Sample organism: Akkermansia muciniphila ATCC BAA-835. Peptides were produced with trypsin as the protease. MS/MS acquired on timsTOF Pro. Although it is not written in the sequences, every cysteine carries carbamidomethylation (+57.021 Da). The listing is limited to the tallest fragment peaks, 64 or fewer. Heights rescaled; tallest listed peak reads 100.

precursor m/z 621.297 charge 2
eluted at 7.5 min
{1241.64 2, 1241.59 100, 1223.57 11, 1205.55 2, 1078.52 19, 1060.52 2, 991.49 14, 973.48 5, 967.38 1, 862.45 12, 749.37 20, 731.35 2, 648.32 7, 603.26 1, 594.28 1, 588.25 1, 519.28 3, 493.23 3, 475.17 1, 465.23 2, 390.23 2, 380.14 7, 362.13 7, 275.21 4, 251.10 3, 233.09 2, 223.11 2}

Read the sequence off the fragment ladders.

Neutral precursor mass: 1240.579 Da, from m/z 621.297 at charge 2+.

Reading from the C-terminal end, the y series starts at water plus a proton (19.018):
y2 275.21: +256.19 = perhaps K + K
y3 390.23: +115.02 = D
y4 519.28: +129.05 = E
y5 648.32: +129.04 = E
y6 749.37: +101.05 = T
y7 862.45: +113.08 = L/I
y8 991.49: +129.04 = E
y9 1078.52: +87.03 = S
Interval from the last y ion to the full peptide (MH+): 163.07 = Y

b ladder from the N-terminus, baseline proton = 1.007:
b2 251.10: +250.09 = a mass that would fit S + Y
b3 380.14: +129.04 = E
b4 493.23: +113.09 = L/I
b5 594.28: +101.05 = T
b? 967.38: +373.10 = a gap (residues unknown)
Gap between the last b ion and the whole peptide (MH+, less water): 256.20 = perhaps K + K

The steps fix YSELTEED<gap 256.19>, where a mass stands for residues that they leave open. L stands for leucine or isoleucine, which have the same mass.

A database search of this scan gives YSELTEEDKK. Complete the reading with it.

The gap of 256.19 is KK, calculated 256.190.
The whole peptide comes to 1240.582 Da, against 1240.579 measured.

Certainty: 99%
Assignments: 1241.59 (parent); 749.37 (y6); 1078.52 (y9); 991.49 (y8); 862.45 (y7); 648.32 (y5); 362.13 (b3-H2O); 380.14 (b3); 973.48 (y8-H2O); 275.21 (y2); 519.28 (y4); 493.23 (b4); 251.10 (b2); 390.23 (y3); 465.23 (a4); 1060.52 (y9-H2O); 223.11 (a2); 731.35 (y6-H2O); 233.09 (b2-H2O); 967.38 (b8); 594.28 (b5); 475.17 (int(TEED))